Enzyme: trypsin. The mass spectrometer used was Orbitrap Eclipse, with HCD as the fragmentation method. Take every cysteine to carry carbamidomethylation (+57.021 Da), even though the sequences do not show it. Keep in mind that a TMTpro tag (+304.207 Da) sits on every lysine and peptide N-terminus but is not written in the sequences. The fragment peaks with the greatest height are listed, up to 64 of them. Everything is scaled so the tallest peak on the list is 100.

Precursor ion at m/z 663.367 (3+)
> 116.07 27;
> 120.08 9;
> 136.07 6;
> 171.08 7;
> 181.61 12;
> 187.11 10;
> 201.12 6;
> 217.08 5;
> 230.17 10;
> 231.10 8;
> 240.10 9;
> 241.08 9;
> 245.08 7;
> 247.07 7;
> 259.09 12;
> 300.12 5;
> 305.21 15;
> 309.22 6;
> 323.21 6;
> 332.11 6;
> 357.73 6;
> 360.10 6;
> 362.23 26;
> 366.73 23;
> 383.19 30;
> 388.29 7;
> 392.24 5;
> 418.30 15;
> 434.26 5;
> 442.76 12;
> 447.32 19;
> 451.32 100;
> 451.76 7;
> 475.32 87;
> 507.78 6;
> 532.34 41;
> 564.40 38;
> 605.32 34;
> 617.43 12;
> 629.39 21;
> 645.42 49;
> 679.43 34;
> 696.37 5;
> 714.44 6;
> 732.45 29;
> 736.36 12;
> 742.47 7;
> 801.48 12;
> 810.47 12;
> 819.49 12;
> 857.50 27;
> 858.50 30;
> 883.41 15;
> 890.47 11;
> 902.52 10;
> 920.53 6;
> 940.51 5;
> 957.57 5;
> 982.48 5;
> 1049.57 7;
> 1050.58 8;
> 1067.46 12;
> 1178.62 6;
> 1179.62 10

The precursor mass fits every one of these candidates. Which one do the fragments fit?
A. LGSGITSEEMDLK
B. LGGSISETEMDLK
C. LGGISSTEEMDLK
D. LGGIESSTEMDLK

C fits best.

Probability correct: 99%
Assigned peaks: 451.32 (y(1)) | 475.32 (b(2)) | 645.42 (b(4)) | 532.34 (b(3)) | 564.40 (y(2)) | 679.43 (y(3)) | 732.45 (b(5)) | 447.32 (a(2)) | 305.21 (cleaved tag) | 418.30 (b(1)) | 819.49 (b(6)) | 801.48 (b(6)-H2O) | 810.47 (y(4)) | 617.43 (a(4)) | 259.09 (EE internal) | 902.52 (b(7)-H2O) | 241.08 (EE-H2O internal) | 231.10 (TE internal) | 1050.58 (b(8) M+1) | 1049.57 (b(8)) | 247.07 (MD internal) | 920.53 (b(7)) | 714.44 (b(5)-H2O) | 1178.62 (b(9)) | 201.12 (IS internal)